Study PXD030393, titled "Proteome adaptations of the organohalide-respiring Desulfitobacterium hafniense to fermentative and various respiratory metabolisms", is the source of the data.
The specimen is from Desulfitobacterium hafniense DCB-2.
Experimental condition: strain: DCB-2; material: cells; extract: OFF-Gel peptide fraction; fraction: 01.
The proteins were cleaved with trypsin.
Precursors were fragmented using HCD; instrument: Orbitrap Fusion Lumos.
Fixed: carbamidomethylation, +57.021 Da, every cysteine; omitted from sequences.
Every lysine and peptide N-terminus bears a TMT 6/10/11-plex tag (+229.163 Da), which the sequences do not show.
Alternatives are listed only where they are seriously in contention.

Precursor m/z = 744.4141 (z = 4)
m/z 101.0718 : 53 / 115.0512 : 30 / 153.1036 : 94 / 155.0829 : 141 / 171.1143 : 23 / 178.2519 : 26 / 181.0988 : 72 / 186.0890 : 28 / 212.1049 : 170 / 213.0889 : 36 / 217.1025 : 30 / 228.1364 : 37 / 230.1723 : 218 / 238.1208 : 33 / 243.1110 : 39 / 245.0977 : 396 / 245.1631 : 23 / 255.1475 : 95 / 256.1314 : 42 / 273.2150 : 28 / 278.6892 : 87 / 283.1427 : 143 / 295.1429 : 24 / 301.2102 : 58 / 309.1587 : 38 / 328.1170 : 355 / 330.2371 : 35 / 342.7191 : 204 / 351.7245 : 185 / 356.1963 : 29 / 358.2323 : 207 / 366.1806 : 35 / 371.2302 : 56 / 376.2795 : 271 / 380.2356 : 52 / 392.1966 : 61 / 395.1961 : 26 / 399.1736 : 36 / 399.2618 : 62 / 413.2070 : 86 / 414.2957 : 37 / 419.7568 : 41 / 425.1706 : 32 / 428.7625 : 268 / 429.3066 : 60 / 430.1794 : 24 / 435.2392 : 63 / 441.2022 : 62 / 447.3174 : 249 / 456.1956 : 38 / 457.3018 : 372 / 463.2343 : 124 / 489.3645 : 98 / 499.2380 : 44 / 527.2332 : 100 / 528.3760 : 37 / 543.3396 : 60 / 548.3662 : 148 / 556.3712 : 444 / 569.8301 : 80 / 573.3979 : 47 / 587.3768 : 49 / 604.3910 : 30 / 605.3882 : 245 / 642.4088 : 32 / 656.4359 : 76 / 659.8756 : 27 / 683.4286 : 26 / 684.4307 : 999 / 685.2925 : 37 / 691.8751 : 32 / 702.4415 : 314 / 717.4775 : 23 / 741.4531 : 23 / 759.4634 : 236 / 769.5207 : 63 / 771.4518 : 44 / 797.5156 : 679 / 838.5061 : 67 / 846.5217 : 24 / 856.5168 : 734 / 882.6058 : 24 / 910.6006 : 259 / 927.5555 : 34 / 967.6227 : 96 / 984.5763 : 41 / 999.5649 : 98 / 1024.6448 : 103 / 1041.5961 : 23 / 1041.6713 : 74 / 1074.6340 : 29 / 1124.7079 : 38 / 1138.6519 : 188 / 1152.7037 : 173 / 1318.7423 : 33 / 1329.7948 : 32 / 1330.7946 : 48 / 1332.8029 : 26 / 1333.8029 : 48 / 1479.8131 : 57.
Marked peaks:
- 101.07: imm Q
- 115.05: int(GG)
- 155.08: int(PG)
- 171.11: int(LG)
- 186.09: int(GQ)
- 212.10: int(PGG)
- 213.09: int(PD)
- 217.10: int(PM(+15.99)-28)
- 228.14: int(VQ)
- 230.17: intact tag
- 238.12: int(PGT-18)
- 243.11: int(GGQ)
- 245.10: int(PM(+15.99))
- 256.13: int(PGT)
- 283.14: int(GQP)
- 309.16: int(PGPG)
- 328.12: int(PDD)
- 330.24: a(1)
- 342.72: y(5)-18^2
- 351.72: y(5)^2
- 356.20: int(LGGQ)
- 358.23: b(1)
- 371.23: y(6)-18^2
- 376.28: y(1)
- 380.24: y(6)^2
- 399.17: int(PM(+15.99)PG)
- 419.76: y(7)-18^2
- 428.76: y(7)^2
- 429.31: a(2)
- 441.20: int(PDDI)
- 447.32: y(2)
- 456.20: int(PM(+15.99)PGG)
- 457.30: b(2)
- 527.23: int(PM(+15.99)PGGA)
- 528.38: a(3)
- 548.37: y(3)
- 556.37: b(3)
- 569.83: y(11)^2
- 587.38: y(4)-18
- 605.39: y(4)
- 656.44: a(4)
- 659.88: y(13)-64^2
- 684.43: b(4)
- 685.29: int(PDDIPM(+15.99))
- 691.88: y(13)^2
- 702.44: y(5)
- 741.45: y(6)-18
- 759.46: y(6)
- 769.52: a(5)
- 797.52: b(5)
- 838.51: y(7)-18
- 856.52: y(7)
- 882.61: a(6)
- 910.60: b(6)
- 927.56: y(8)
- 967.62: b(7)
- 984.58: y(9)
- 1024.64: b(8)
- 1041.60: y(10)
- 1124.71: a(9)
- 1138.65: y(11)
- 1152.70: b(9)
- 1318.74: y(13)-64
- 1479.81: b(12)
Putative IDs:
#1 QVVQLLGGQPDDIPM(+15.99)PGGAPGPGTAK [near certain]
Modified residues: oxidation on M15
Elemental formula: C125[13C]8H218N32[15N]2O40S
Precursor error: +9.2 ppm
Bonds covered: 22 of 25
From protein: ATPase AAA-2 domain protein (Dhaf_0389, B8G1T3)
Measured neutral mass: 2973.627 Da